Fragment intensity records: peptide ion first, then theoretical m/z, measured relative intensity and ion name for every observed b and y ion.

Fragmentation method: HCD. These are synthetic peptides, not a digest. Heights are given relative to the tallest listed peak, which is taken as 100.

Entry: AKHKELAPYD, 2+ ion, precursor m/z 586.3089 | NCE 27
(134.04,8) "y(1)"
(200.14,30) "b(2)"
(297.11,13) "y(2)"
(337.20,8) "b(3)"
(389.73,6) "b(7)^2"
(394.16,100) "y(3)"
(438.26,54) "b(8)^2"
(465.20,16) "y(4)"
(465.29,7) "b(4)"
(486.74,36) "y(8)^2"
(519.79,81) "b(9)^2"
(550.79,11) "y(9)^2"
(707.42,21) "b(6)"
(778.46,83) "b(7)"
(835.42,11) "y(7)"
(972.48,40) "y(8)"

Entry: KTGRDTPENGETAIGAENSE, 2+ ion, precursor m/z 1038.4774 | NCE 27
(235.09,14) "y(2)"
(349.14,26) "y(3)"
(443.27,9) "b(4)"
(478.18,19) "y(4)"
(549.22,12) "y(5)"
(558.30,51) "b(5)"
(606.24,70) "y(6)"
(643.80,7) "b(12)^2"
(659.35,46) "b(6)"
(679.32,40) "b(13)^2"
(719.32,63) "y(7)"
(735.86,50) "b(14)^2"
(764.37,28) "b(15)^2"
(790.36,23) "y(8)"
(799.89,61) "b(16)^2"
(864.41,100) "b(17)^2"
(885.44,31) "b(8)"
(891.41,22) "y(9)"
(921.43,80) "b(18)^2"
(923.91,8) "y(18)^2"
(964.95,78) "b(19)^2"
(974.43,19) "y(19)^2"
(999.49,26) "b(9)"
(1020.45,16) "y(10)"
(1056.51,8) "b(10)"
(1077.47,8) "y(11)"
(1185.55,31) "b(11)"
(1286.60,12) "b(12)"
(1357.63,23) "b(13)"
(1470.72,39) "b(14)"
(1527.74,7) "b(15)"

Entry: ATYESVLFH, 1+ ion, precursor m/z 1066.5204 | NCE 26
(156.08,37) "y(1)"
(173.09,1) "b(2)"
(303.15,75) "y(2)"
(336.16,2) "b(3)"
(416.23,100) "y(3)"
(465.20,18) "b(4)"
(515.30,20) "y(4)"
(552.23,20) "b(5)"
(602.33,33) "y(5)"
(651.30,55) "b(6)"
(731.37,12) "y(6)"
(764.38,60) "b(7)"
(894.44,11) "y(7)"
(911.45,33) "b(8)"
(995.48,2) "y(8)"

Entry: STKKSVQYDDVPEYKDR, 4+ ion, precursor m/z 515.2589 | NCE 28
(175.12,14) "y(1)"
(189.09,13) "b(2)"
(209.62,2) "y(3)^2"
(290.15,9) "y(2)"
(291.16,52) "y(4)^2"
(316.19,3) "b(6)^2"
(317.18,1) "b(3)"
(355.68,1) "y(5)^2"
(380.22,5) "b(7)^2"
(384.86,1) "b(10)^3"
(404.20,100) "y(6)^2"
(418.24,19) "y(3)"
(433.87,4) "y(10)^3"
(445.28,2) "b(4)"
(450.23,1) "b(12)^3"
(453.74,40) "y(7)^2"
(461.75,4) "b(8)^2"
(476.55,2) "y(11)^3"
(511.25,53) "y(8)^2"
(519.27,10) "b(9)^2"
(568.76,29) "y(9)^2"
(576.78,67) "b(10)^2"
(581.30,35) "y(4)"
(590.30,5) "b(15)^3"
(623.98,18) "y(15)^3"
(626.31,28) "b(11)^2"
(628.64,2) "b(16)^3"
(631.38,4) "b(6)"
(650.30,32) "y(10)^2"
(657.67,3) "y(16)^3"
(674.84,1) "b(12)^2"
(710.35,14) "y(5)"
(714.33,3) "y(11)^2"
(739.36,8) "b(13)^2"
(759.44,4) "b(7)"
(807.40,44) "y(6)"
(871.42,1) "y(14)^2"
(906.47,1) "y(7)"
(922.50,1) "b(8)"
(1021.49,1) "y(8)"
(1136.52,1) "y(9)"
(1152.55,2) "b(10)"
(1251.62,2) "b(11)"
(1299.59,1) "y(10)"

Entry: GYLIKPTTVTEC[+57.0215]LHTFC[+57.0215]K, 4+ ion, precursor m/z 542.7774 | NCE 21
(147.11,5) "y(1)"
(221.09,20) "b(2)"
(307.14,2) "y(2)"
(334.18,6) "b(3)"
(399.18,4) "y(9)^3"
(447.26,3) "b(4)"
(531.92,3) "y(13)^3"
(547.74,4) "y(8)^2"
(574.62,16) "y(14)^3"
(598.27,30) "y(9)^2"
(612.31,20) "y(15)^3"
(647.80,7) "y(10)^2"
(650.01,100) "y(16)^3"
(797.37,28) "y(13)^2"
(861.42,3) "y(14)^2"
(874.50,5) "b(8)"

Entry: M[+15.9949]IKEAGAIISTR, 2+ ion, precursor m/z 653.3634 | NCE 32
(175.12,9) "y(1)"
(261.13,21) "b(2)"
(276.17,3) "y(2)"
(363.20,13) "y(3)"
(389.22,7) "b(3)"
(415.73,1) "b(8)^2"
(459.26,3) "y(9)^2"
(476.28,14) "y(4)"
(518.26,14) "b(4)"
(523.30,64) "y(10)^2"
(579.85,5) "y(11)^2"
(646.32,1) "b(6)"
(660.40,10) "y(6)"
(717.43,54) "y(7)"
(788.46,79) "y(8)"
(830.44,3) "b(8)"
(917.51,100) "y(9)"
(943.53,2) "b(9)"
(1030.56,1) "b(10)"
(1045.60,56) "y(10)"
(1158.68,3) "y(11)"

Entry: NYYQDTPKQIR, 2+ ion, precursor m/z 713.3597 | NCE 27
(175.12,12) "y(1)"
(278.11,45) "b(2)"
(288.20,8) "y(2)"
(371.73,1) "y(6)^2"
(416.26,8) "y(3)"
(429.25,1) "y(7)^2"
(441.18,37) "b(3)"
(493.27,14) "y(8)^2"
(544.36,2) "y(4)"
(569.24,4) "b(4)"
(574.81,100) "y(9)^2"
(641.41,48) "y(5)"
(656.34,28) "y(10)^2"
(684.26,7) "b(5)"
(742.46,40) "y(6)"
(785.31,8) "b(6)"
(857.48,48) "y(7)"
(985.54,58) "y(8)"
(1138.52,3) "b(9)"
(1148.61,43) "y(9)"
(1251.60,4) "b(10)"

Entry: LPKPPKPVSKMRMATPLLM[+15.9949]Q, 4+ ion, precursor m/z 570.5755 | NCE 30
(147.08,92) "y(1)"
(211.14,16) "b(2)"
(294.11,45) "y(2)"
(331.22,3) "b(6)^2"
(339.24,17) "b(3)"
(379.75,1) "b(7)^2"
(407.20,6) "y(3)"
(429.28,3) "b(8)^2"
(554.99,19) "b(15)^3"
(587.34,48) "b(16)^3"
(617.33,2) "y(5)"
(625.04,100) "b(17)^3"
(661.44,7) "b(6)"
(662.73,47) "b(18)^3"
(690.39,2) "y(18)^3"
(711.74,9) "b(19)^3"
(781.46,3) "b(14)^2"
(831.98,22) "b(15)^2"
(880.51,8) "b(16)^2"
(937.05,90) "b(17)^2"
(993.59,24) "b(18)^2"

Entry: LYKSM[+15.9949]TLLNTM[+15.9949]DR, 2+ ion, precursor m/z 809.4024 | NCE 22
(175.12,16) "y(1)"
(277.15,13) "b(2)"
(405.25,17) "b(3)"
(492.28,8) "b(4)"
(538.23,15) "y(4)"
(639.32,27) "b(5)"
(652.27,34) "y(5)"
(671.33,100) "y(11)^2"
(740.36,8) "b(6)"
(752.86,15) "y(12)^2"
(765.36,38) "y(6)"
(853.45,19) "b(7)"
(878.44,13) "y(7)"
(966.53,16) "b(8)"
(979.49,21) "y(8)"
(1080.58,5) "b(9)"
(1126.52,17) "y(9)"
(1213.56,60) "y(10)"
(1341.65,5) "y(11)"
(1443.69,5) "b(12)"

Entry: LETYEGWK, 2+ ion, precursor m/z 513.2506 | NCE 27
(147.11,3) "y(1)"
(243.13,40) "b(2)"
(333.19,3) "y(2)"
(341.66,1) "y(5)^2"
(344.18,3) "b(3)"
(390.21,11) "y(3)"
(392.19,1) "y(6)^2"
(519.26,10) "y(4)"
(636.29,1) "b(5)"
(682.32,14) "y(5)"
(783.37,100) "y(6)"
(912.41,31) "y(7)"

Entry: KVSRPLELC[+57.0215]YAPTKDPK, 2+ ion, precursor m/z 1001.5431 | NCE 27
(244.17,22) "y(2)"
(359.19,2) "y(3)"
(471.30,2) "b(4)"
(685.39,5) "y(6)"
(810.48,2) "b(7)"
(822.45,3) "b(14)^2"
(879.96,100) "b(15)^2"
(887.96,1) "y(15)^2"
(928.49,2) "b(16)^2"
(937.50,5) "y(16)^2"
(1317.70,4) "b(11)"

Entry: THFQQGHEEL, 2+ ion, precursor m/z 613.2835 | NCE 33
(132.10,7) "y(1)"
(239.11,100) "b(2)"
(386.18,31) "b(3)"
(418.69,27) "b(7)^2"
(483.21,39) "b(8)^2"
(514.24,11) "b(4)"
(527.25,14) "y(4)"
(547.74,27) "b(9)^2"
(562.76,13) "y(9)^2"
(584.27,11) "y(5)"
(642.30,7) "b(5)"
(699.32,17) "b(6)"
(712.33,8) "y(6)"
(836.38,9) "b(7)"
(840.38,5) "y(7)"
(965.42,4) "b(8)"
(987.45,54) "y(8)"

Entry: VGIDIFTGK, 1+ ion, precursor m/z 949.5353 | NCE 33
(147.11,9) "y(1)"
(157.10,5) "b(2)"
(204.13,28) "y(2)"
(270.18,8) "b(3)"
(305.18,64) "y(3)"
(385.21,100) "b(4)"
(452.25,74) "y(4)"
(498.29,16) "b(5)"
(565.33,25) "y(5)"
(680.36,19) "y(6)"
(850.47,8) "y(8)"

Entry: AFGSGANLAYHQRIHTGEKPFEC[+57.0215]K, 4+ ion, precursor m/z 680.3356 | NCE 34
(147.11,29) "y(1)"
(219.11,63) "b(2)"
(276.13,15) "b(3)"
(307.14,100) "y(2)"
(436.19,13) "y(3)"
(589.63,8) "y(14)^3"
(616.79,9) "y(10)^2"
(667.66,11) "y(16)^3"
(705.36,14) "y(17)^3"
(718.35,9) "b(8)"
(743.37,22) "y(18)^3"
(751.38,12) "y(12)^2"
(786.06,27) "y(20)^3"
(808.40,23) "y(6)"
(812.41,10) "b(15)^2"
(815.07,16) "y(21)^3"
(815.41,59) "y(13)^2"
(834.08,73) "y(22)^3"
(883.94,45) "y(14)^2"
(937.44,15) "y(7)"
(965.47,43) "y(15)^2"
(994.47,17) "y(8)"
(1000.99,71) "y(16)^2"
(1057.53,35) "y(17)^2"
(1095.51,26) "y(9)"
(1114.56,24) "y(18)^2"
(1178.58,13) "y(20)^2"
(1250.61,10) "y(22)^2"